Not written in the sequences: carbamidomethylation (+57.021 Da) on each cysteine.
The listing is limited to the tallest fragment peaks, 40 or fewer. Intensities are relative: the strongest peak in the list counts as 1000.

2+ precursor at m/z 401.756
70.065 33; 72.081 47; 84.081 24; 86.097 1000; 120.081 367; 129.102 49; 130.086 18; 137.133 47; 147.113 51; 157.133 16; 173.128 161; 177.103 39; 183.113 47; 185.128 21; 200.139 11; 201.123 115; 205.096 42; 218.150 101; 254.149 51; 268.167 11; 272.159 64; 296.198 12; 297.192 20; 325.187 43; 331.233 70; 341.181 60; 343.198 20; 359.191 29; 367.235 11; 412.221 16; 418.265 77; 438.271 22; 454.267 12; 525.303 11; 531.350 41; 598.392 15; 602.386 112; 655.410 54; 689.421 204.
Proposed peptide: ISAISLAK
Confidence: 0.99
Other candidates: -
PTMs: none; Intensity explained: 73%; Backbone bonds with an ion: 7 of 7; Neutral mass: 801.497 Da; Order taken from the database: none
Peaks accounted for: 147.113: y1, 218.150: y2, 331.233: y3, 418.265: y4, 531.350: y5, 602.386: y6, 689.421: y7, 201.123: b2, 272.159: b3, 129.102: y1-H2O, 130.086: y1-NH3, 200.139: y2-H2O, 183.113: b2-H2O, 254.149: b3-H2O, 367.235: b4-H2O, 454.267: b5-H2O, 173.128: a2, 157.133: AI-CO internal, 185.128: AI internal, 359.191: SAIS internal, 84.081: K-NH3 immonium, 86.097: L/I immonium

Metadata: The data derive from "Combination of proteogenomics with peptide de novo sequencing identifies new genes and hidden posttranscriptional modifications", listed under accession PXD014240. Sample from Sordaria macrospora. Sample details: strain: R19027 (wild type); genotype: wild type; genome: PRJNA391581; material: mycelium; time: 7 days; medium: BMM liquid medium; method: trypsin digestion, pH 8. Peptides were generated by digestion with trypsin.